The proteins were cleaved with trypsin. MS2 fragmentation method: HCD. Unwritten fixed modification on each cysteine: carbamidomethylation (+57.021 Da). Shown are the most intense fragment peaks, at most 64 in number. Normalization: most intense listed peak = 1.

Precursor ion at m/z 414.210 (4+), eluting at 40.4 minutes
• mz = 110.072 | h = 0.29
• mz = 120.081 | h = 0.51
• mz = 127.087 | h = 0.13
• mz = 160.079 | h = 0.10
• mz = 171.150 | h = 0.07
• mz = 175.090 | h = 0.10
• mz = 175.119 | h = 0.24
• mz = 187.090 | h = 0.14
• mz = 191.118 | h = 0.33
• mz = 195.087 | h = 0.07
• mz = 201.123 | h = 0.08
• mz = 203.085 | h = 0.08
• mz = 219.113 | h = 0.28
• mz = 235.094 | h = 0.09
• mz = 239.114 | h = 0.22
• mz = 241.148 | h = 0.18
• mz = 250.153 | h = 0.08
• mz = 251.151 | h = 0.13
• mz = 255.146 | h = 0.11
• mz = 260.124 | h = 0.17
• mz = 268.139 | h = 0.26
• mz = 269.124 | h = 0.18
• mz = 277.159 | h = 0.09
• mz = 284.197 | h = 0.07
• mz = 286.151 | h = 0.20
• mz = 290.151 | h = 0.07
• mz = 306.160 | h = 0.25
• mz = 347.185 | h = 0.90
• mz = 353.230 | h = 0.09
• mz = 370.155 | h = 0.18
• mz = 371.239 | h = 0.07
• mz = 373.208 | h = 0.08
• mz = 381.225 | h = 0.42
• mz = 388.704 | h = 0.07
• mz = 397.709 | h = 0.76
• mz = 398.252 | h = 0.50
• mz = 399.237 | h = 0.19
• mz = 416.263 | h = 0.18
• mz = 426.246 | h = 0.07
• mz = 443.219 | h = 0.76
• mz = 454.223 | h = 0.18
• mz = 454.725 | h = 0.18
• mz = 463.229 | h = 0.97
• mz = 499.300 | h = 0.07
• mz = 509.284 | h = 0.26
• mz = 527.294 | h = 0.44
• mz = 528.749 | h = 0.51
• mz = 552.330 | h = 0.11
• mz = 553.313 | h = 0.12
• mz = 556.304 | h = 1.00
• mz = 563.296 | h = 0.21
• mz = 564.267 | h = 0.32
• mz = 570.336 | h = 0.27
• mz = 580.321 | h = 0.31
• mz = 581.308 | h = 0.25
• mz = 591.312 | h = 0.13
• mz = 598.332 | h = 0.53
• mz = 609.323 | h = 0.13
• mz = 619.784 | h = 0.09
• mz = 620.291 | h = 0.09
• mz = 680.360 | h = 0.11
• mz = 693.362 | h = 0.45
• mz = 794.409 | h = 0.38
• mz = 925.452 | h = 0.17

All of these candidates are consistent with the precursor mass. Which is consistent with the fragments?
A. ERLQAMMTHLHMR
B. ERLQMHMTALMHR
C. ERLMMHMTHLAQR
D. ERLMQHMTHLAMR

Answer: A (ERLQAMMTHLHMR).

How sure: 99%
Assignments: y1 = 175.12, y2 = 306.16, y3 = 443.22, y4 = 556.30, y5 = 693.36, y5++ = 347.19, y6 = 794.41, y6++ = 397.71, y7 = 925.45, y7++ = 463.23, y8++ = 528.75, y9++ = 564.27, b2 = 286.15, b3 = 399.24, b4 = 527.29, b5 = 598.33, y6-H2O++ = 388.70, y7-H2O++ = 454.22, y10-NH3++ = 619.78, b2-H2O = 268.14, b2-NH3 = 269.12, b3-H2O = 381.23, b3-H2O++ = 191.12, b4-H2O = 509.28, b4-H2O++ = 255.15, b5-H2O = 580.32, b5-NH3 = 581.31, a3 = 371.24, a4 = 499.30, a5 = 570.34, internal-AM-CO = 175.09, internal-AM = 203.09, internal-TH = 239.11, internal-HL = 251.15, internal-MTH = 370.16, internal-RLQ = 398.25, imm H = 110.07, y7-H2O++ 13C = 454.73, y10-NH3++ 13C = 620.29